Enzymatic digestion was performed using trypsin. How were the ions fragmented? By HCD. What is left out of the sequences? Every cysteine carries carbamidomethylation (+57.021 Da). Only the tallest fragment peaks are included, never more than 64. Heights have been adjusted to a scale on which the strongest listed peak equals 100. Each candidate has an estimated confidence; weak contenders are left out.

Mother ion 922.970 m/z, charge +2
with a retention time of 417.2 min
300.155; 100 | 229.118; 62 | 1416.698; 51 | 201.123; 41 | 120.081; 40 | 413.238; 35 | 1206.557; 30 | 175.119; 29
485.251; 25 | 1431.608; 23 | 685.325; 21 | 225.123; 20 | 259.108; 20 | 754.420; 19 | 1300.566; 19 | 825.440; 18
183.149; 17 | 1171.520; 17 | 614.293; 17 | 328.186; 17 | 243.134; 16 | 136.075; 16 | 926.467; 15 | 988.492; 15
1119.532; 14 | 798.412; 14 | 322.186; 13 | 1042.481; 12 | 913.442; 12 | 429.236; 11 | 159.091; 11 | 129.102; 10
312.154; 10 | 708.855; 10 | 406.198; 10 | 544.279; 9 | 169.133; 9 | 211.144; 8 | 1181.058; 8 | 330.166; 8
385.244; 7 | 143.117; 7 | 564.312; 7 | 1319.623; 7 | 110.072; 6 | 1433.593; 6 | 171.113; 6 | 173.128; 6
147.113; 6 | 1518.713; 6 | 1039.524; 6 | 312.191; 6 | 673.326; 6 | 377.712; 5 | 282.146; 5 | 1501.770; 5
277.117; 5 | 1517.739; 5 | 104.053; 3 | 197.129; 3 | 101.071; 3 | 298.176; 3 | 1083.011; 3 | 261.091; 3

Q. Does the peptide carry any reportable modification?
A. No, there is none to report.

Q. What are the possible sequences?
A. VEVTPLSMYNFFIER - 0.99

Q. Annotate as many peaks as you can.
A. 229.118 = b2, 1416.698 = y11, 201.123 = a2, 120.081 = imm(F), 1206.557 = y9, 175.119 = y1, 328.186 = b3, 136.075 = imm(Y), 988.492 = y7, 1119.532 = y8, 429.236 = b4, 312.154 = internal EVT-H2O, 708.855 = y11^2, 330.166 = internal EVT, 564.312 = y4, 1319.623 = y10, 312.191 = internal TPL, 1517.739 = y12, 104.053 = imm(M), 298.176 = internal VTP

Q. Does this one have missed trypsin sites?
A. Missed cleavages: none.

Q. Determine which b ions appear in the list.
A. b2, b3 and b4.

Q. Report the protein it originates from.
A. Dynein axonemal heavy chain 3 (DNAH3, Q8TD57), residues 2541 to 2555.